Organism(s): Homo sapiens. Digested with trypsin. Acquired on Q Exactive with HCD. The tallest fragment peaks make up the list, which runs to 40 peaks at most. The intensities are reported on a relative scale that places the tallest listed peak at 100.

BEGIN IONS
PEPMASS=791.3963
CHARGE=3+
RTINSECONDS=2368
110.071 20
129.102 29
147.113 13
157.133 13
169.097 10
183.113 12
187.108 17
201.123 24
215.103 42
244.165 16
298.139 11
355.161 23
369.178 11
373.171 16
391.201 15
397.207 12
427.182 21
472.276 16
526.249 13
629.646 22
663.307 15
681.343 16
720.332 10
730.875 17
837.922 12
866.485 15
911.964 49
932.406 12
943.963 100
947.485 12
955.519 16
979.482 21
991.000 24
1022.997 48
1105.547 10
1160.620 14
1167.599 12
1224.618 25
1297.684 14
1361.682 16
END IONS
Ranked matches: {"VDISAPDVDVHGPDWHLKM[Oxidation]PK": "99%"}
Mods: oxidation on M19 | Theoretical neutral mass: 2371.1631 Da | Precursor mass error: +1.7 ppm | Intensity explained: 81% | Cleavages seen: 13 of 20 | Protein match: Neuroblast differentiation-associated protein AHNAK (AHNAK, Q09666) | Precursor neutral mass: 2371.167 Da
Labelled peaks: 110.07 [immonium H] | 129.10 [y1-18] | 147.11 [y1] | 169.10 [internal-AP] | 183.11 [internal-IS-18] | 187.11 [a2] | 201.12 [internal-IS] | 215.10 [b2] | 244.17 [y2] | 391.20 [y3] | 397.21 [b4-18] | 427.18 [internal-PDVD] | 526.25 [internal-PDVDV] | 663.31 [internal-PDVDVH] | 681.34 [y11(2+)] | 730.88 [y12(2+)] | 837.92 [y14(2+)] | 911.96 [y16-64(2+)] | 943.96 [y16(2+)] | 947.49 [y17-64(2+)] | 955.52 [y7] | 979.48 [y17(2+)] | 991.00 [y18-64(2+)] | 1023.00 [y18(2+)] | 1160.62 [y10-64] | 1167.60 [y9] | 1224.62 [y10] | 1297.68 [y11-64] | 1361.68 [y11]